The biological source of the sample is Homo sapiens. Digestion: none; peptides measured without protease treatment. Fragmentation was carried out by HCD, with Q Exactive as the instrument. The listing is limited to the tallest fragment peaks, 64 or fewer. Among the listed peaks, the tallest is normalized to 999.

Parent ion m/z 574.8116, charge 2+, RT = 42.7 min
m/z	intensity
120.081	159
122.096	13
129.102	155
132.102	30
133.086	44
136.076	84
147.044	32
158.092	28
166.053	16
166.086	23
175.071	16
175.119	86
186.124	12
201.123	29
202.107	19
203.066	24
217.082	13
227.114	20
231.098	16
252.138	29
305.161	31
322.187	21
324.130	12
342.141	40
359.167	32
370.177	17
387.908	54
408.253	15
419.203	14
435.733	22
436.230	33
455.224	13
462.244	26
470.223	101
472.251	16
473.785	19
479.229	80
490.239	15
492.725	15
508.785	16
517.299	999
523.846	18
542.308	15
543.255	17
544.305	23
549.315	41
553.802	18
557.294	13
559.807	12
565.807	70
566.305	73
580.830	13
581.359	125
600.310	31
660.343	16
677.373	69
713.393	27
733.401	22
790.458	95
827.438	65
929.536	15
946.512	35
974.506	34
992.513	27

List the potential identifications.
DSRLQLNFR (0.99)

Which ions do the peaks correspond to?
517.299 [y8^2]; 120.081 [imm. F]; 790.458 [y6]; 175.119 [y1]; 566.305 [prec-NH3^2]; 565.807 [prec-H2O^2]; 677.373 [y5]; 827.438 [b7]; 549.315 [y4]; 342.141 [b3-NH3]; 946.512 [a8]; 974.506 [b8]; 436.230 [y3]; 359.167 [b3]; 600.310 [b5]; 305.161 [y2-NH3]; 158.092 [y1-NH3]; 713.393 [b6]; 203.066 [b2]; 322.187 [y2]; 473.785 [y7^2]; 472.251 [b4]; 660.343 [y5-NH3]; 175.071 [a2]; 508.785 [y8-NH3^2]; 929.536 [y7-NH3]; 419.203 [y3-NH3]; 455.224 [b4-NH3]

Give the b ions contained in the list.
b2, b3, b4, b5, b6, b7 and b8.

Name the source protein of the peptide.
Carbonic anhydrase 9 (CA9, Q16790), residues 368 to 376.